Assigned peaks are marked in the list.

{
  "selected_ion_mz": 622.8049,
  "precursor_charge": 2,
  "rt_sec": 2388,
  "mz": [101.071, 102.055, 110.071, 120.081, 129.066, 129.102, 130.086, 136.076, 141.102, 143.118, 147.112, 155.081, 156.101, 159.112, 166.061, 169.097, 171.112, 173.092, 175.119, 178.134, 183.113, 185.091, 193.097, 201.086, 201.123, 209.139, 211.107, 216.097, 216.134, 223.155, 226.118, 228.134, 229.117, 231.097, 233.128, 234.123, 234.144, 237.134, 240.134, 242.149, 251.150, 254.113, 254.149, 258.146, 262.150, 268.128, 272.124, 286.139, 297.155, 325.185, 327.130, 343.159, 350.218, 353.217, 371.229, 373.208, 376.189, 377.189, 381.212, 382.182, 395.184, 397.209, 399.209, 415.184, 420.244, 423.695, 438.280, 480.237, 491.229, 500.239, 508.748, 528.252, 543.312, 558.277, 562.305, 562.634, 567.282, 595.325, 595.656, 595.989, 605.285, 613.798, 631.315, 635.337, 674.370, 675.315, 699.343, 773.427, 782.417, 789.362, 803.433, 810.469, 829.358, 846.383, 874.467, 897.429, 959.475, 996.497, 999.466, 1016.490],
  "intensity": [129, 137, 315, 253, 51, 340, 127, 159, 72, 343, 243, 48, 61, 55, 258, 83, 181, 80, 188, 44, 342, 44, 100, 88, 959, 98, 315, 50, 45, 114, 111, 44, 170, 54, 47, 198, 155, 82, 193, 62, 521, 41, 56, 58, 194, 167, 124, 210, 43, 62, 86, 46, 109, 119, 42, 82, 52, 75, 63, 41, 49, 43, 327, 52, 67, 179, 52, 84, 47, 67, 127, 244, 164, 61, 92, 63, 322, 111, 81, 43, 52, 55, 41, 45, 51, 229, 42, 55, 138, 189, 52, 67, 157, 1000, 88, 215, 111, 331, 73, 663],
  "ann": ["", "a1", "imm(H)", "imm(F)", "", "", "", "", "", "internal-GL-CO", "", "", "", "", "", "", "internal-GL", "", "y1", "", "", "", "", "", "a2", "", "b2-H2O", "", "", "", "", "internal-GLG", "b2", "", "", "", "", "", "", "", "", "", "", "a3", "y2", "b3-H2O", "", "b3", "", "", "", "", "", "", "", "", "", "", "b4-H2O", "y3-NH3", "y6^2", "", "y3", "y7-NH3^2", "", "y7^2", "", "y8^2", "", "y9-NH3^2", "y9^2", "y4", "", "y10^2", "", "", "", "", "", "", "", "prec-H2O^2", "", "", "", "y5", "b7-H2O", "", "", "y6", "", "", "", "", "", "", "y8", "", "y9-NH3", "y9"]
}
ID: EVGLGNFEHSR, high
Modifications: none; Calculated mass: 1243.5945 Da; Share of listed intensity explained: 43%; Backbone bonds with an ion: 10 of 10; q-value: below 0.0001; Species: Drosophila melanogaster; Precursor neutral mass: 1243.595 Da; Order taken from the database: none

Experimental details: Source organism: Drosophila melanogaster. The protease used was trypsin. Spectra from Q Exactive, fragmentation method HCD.